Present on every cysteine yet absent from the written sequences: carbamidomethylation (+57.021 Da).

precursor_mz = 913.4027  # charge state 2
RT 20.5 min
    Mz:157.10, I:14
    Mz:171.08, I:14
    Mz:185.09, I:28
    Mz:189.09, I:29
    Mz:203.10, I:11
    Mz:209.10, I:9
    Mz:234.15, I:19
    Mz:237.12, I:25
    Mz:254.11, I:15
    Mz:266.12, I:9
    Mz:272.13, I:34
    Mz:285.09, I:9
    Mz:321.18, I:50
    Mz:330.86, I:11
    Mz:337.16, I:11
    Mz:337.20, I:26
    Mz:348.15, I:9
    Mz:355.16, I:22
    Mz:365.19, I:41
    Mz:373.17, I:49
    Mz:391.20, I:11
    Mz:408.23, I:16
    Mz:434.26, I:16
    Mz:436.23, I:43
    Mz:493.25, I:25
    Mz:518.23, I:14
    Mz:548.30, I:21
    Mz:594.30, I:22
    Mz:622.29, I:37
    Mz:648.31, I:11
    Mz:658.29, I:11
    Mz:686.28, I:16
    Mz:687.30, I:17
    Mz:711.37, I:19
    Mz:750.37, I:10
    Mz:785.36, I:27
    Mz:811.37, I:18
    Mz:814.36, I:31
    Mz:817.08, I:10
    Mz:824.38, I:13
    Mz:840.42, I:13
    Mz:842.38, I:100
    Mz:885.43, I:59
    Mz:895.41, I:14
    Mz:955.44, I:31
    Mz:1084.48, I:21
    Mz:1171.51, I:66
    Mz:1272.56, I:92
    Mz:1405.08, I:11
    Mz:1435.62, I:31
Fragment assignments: 234.15 (y2), 321.18 (y3), 434.26 (y4), 548.30 (y5), 711.37 (y6), 840.42 (y7), 955.44 (y8), 1084.48 (y9), 1171.51 (y10), 1272.56 (y11), 1435.62 (y12), 189.09 (b2), 171.08 (b2-18), 272.13 (b3-18), 373.17 (b4-18)
Putative IDs:
* STTTYTSEDEYNISSK (prob. 99%)
Modifications: none | Calculated mass: 1824.7901 Da | Precursor mass error: +0.4 ppm | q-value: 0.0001 | Precursor neutral mass: 1824.791 Da | Stretches of unproven order: S1-T2, S15-K16

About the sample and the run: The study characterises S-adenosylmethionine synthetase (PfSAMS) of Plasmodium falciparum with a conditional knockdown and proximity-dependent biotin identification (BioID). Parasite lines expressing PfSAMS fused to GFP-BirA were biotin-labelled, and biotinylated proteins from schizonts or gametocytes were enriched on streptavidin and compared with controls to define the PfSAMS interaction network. Conditions of this sample: organism: Plasmodium falciparum; strain: NF54; extract: streptavidin pull-down of biotinylated proteins; method: nanoLC-MS/MS Orbitrap Exploris 480 DDA positive mode. The proteins underwent trypsin digestion. Peptide fragmentation: HCD.